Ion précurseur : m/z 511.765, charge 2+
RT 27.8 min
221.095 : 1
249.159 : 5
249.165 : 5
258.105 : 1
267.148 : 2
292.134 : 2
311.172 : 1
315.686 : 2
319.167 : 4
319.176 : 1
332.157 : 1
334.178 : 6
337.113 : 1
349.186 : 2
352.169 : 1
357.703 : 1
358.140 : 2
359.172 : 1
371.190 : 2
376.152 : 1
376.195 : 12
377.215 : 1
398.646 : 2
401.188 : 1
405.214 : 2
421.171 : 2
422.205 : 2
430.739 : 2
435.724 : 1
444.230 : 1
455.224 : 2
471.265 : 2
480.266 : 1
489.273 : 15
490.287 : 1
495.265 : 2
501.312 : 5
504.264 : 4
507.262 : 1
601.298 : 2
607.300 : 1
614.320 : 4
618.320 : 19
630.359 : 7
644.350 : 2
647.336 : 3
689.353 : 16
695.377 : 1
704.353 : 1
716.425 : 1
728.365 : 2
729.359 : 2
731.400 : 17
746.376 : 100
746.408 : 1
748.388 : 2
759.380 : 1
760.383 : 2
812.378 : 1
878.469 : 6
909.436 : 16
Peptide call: LYGAELGGSR
Chance of being right: 0.99
Modified residues: none
Calculated mass: 1021.5193 Da
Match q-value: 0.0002
From protein: TonB-dependent receptor (CCNA_03248, A0A0H3CB68)
Position in protein: 537-546
Observed mass: 1021.515 Da
Order taken from the database: G8-R10
Peak labels: {"319.176": "y3", "376.195": "y4", "489.273": "y5", "618.320": "y6", "689.353": "y7", "746.376": "y8", "909.436": "y9", "455.224": "y9²⁺", "334.178": "b3", "405.214": "b4", "647.336": "b6", "704.353": "b7", "359.172": "y4-NH3", "471.265": "y5-H2O", "601.298": "y6-NH3", "728.365": "y8-H2O", "729.359": "y8-NH3", "249.159": "a2", "377.215": "a4", "371.190": "internal-GAEL", "421.171": "internal-YGAE"}

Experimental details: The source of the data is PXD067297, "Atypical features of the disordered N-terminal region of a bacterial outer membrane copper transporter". The sample comes from Caulobacter vibrioides NA1000. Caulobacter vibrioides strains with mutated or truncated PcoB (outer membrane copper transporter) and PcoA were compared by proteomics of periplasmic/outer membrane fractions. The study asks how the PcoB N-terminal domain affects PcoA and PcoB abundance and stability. Conditions of this sample: strain: NA1000; medium: PYE. Proteolysis was carried out with trypsin. The instrument used was timsTOF Pro.